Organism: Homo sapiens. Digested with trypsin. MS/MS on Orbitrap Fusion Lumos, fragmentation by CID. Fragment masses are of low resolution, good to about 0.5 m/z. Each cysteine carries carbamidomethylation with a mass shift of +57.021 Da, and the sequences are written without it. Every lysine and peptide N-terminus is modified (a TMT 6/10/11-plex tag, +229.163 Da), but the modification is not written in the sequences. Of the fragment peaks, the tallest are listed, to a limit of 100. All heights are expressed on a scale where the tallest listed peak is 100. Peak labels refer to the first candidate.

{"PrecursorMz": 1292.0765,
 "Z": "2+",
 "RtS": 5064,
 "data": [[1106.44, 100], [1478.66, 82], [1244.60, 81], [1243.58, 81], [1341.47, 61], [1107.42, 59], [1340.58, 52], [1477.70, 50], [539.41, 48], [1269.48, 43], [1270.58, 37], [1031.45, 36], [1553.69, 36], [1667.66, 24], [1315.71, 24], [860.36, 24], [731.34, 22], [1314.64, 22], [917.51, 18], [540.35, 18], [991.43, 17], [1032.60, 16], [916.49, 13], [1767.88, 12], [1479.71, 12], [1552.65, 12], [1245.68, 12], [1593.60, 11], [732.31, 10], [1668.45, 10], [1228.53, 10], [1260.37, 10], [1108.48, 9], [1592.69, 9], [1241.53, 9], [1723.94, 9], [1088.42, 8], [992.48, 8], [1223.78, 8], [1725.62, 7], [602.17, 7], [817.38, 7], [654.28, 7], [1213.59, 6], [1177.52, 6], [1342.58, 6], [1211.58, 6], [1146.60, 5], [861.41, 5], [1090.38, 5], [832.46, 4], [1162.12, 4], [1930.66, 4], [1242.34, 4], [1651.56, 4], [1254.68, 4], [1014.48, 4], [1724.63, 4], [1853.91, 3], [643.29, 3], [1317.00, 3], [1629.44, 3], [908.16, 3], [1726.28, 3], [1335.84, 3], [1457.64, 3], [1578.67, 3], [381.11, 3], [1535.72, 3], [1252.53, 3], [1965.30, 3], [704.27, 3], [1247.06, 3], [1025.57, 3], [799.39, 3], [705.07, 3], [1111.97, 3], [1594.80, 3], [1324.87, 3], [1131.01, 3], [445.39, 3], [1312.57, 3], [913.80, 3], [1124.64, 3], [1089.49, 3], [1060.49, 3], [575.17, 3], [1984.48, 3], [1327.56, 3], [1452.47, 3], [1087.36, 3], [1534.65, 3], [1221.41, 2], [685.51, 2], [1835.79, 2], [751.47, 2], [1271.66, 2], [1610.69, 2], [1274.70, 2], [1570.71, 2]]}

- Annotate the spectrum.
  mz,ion
539.41,y2+ +YK
654.28,y3+ +D
817.38,y4+ +Y
916.49,y5+ +V
1031.45,y6+ +D
1146.60,y7+ +D
1243.58,y8+ +P
1314.64,y9+ +A
1477.70,y10+ +Y
1592.69,y11+ +D
1723.94,y12+ +M
602.17,b3+ +DQE
731.34,b4+ +E
860.36,b5+ +E
991.43,b6+ +M
1106.44,b7+ +D
1269.48,b8+ +Y
1340.58,b9+ +A
1552.65,b11+ +PD
1667.66,b12+ +D
799.39,y4-H2O+
1014.48,y6-NH3+
1835.79,y13-NH3+
1088.42,b7-H2O+
1252.53,b8-NH3+
1534.65,b11-H2O+
1535.72,b11-NH3+
445.39,a2+
832.46,a5+
1241.53,a8+
1312.57,a9+
540.35,y2+ M+1
732.31,b4+ M+1
861.41,b5+ M+1
992.48,b6+ M+1
1032.60,y6+ M+1
1107.42,b7+ M+1
1270.58,b8+ M+1
1593.60,y11+ M+1

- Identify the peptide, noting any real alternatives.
  DQEEEMDYAPDDVYDYK
Confidence: high, 99%
Next best: none in contention

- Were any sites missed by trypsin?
  The peptide contains none.

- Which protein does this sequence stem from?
  RNA polymerase II-associated factor 1 homolog (PAF1, Q8N7H5), residues 274 to 290.

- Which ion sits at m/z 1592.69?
  You are looking at y11+ at m/z 1592.69, which corresponds to the last 11 residues (DYAPDDVYDYK), charge 1+.